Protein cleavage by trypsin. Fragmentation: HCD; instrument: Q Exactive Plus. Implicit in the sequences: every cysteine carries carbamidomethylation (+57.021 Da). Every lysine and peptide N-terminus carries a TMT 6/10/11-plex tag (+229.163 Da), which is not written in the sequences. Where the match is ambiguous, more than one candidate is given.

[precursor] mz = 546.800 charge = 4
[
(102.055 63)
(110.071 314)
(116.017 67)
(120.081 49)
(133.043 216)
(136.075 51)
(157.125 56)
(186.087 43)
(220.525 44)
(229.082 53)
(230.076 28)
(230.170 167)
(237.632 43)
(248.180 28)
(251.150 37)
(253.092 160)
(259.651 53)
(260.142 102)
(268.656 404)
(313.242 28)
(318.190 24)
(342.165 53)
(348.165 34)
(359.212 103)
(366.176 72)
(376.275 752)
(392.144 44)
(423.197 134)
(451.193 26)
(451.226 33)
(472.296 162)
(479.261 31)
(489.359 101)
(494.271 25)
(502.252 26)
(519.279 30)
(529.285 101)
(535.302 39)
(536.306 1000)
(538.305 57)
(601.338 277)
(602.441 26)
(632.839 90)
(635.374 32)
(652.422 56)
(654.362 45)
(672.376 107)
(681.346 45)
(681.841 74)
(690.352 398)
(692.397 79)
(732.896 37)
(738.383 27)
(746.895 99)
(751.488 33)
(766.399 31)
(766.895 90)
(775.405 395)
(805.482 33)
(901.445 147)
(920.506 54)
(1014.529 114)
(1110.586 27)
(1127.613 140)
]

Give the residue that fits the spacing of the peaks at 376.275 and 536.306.
The gap comes to 160.031. The residue that fits is cysteine (C) with carbamidomethylation, residue mass 160.031.

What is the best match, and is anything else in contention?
{"EIEANDLIHDLGVCK": "99%"}

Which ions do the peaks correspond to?
376.28 = y1, 536.31 = y2, 268.66 = y2²⁺, 635.37 = y3, 318.19 = y3²⁺, 692.40 = y4, 805.48 = y5, 920.51 = y6, 529.29 = y7²⁺, 359.21 = b1, 472.30 = b2, 601.34 = b3, 672.38 = b4, 901.45 = b6, 1014.53 = b7, 1127.61 = b8, 632.84 = b9²⁺, 690.35 = b10²⁺, 746.90 = b11²⁺, 775.41 = b12²⁺, 519.28 = y2-NH3, 260.14 = y2-NH3²⁺, 654.36 = b4-H2O, 1110.59 = b8-NH3, 681.35 = b10-H2O²⁺, 681.84 = b10-NH3²⁺, 738.38 = b11-NH3²⁺, 766.40 = b12-H2O²⁺, 766.90 = b12-NH3²⁺, 186.09 = int(AN), 230.08 = int(ND), 251.15 = int(IH), 253.09 = int(HD), 366.18 = int(IHD), 423.20 = int(HDLG), 479.26 = int(DLIH), 102.06 = immonium E, 110.07 = immonium H, 133.04 = immonium C(cam), 230.17 = whole tag